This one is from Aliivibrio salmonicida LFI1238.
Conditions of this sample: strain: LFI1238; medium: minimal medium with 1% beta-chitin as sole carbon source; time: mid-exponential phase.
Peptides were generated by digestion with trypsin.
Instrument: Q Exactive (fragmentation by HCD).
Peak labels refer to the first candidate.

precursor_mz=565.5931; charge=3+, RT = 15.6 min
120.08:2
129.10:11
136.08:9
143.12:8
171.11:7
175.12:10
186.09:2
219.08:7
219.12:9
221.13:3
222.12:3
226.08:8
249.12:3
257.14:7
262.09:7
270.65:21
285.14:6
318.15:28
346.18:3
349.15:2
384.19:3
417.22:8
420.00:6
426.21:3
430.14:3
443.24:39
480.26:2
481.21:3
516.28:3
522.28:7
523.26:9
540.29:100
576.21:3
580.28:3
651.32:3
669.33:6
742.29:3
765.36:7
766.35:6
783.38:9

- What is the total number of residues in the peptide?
  Number of residues: 15.

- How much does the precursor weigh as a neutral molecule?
  Take the m/z, subtract 1.00728, multiply what remains by 3, and you get 1693.757 Da.

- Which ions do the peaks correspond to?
  540.29 = y5, 443.24 = y4, 318.15 = b3, 270.65 = y5^2+, 175.12 = y1, 136.08 = imm Y, 523.26 = y5-17, 783.38 = y7, 143.12 = a2, 417.22 = b4, 262.09 = M[Oxidation]N internal, 219.08 = AM[Oxidation] internal, 171.11 = b2, 765.36 = b7, 766.35 = y7-17, 669.33 = y6, 222.12 = y4^2+, 580.28 = b5, 516.28 = b5-64, 651.32 = y6-18, 426.21 = y4-17, 346.18 = y3, 481.21 = AM[Oxidation]VY internal, 186.09 = GQ internal, 349.15 = YGQ internal

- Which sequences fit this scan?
  VAM[Oxidation]VYGQM[Oxidation]NEPPGNR
Certainty: confident